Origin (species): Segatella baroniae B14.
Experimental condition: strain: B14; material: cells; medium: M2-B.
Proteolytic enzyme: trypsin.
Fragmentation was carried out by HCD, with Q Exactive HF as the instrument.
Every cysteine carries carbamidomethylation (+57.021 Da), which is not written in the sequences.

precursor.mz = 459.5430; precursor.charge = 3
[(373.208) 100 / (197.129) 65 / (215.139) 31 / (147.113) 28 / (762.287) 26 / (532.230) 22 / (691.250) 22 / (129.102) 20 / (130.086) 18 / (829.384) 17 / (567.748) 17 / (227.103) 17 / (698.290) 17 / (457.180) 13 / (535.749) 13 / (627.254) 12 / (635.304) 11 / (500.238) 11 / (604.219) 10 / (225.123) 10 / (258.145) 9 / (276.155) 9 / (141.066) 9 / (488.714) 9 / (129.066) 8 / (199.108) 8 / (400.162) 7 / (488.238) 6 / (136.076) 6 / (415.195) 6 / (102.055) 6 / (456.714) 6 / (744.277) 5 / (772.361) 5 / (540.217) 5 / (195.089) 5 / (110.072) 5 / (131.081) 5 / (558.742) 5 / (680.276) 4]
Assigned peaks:
102.055 → a1
110.072 → imm(H)
129.102 → y1-H2O
130.086 → y1-NH3
147.113 → y1
195.089 → int(GH)
199.108 → int(PE-CO)
215.139 → a2
225.123 → b2-H2O
227.103 → int(PE)
258.145 → y2-H2O
276.155 → y2
373.208 → y3
400.162 → int(HFD)
415.195 → y7++
456.714 → y8-CH4SO++
457.180 → int(GHFD)
488.238 → y4
488.714 → y8++
532.230 → y9++
535.749 → y10-CH4SO++
558.742 → y10-H2O++
567.748 → y10++
635.304 → y5
772.361 → y6
829.384 → y7
Top candidate: ELASM(+15.99)GHFDPEK, 0.99
Calculated mass: 1375.6078 Da | Precursor error: -0.5 ppm | Bonds covered: 10 of 11 | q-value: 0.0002 | From protein: Putative outer membrane protein (PBR_0535, D8DZS0) | Position in protein: 410-421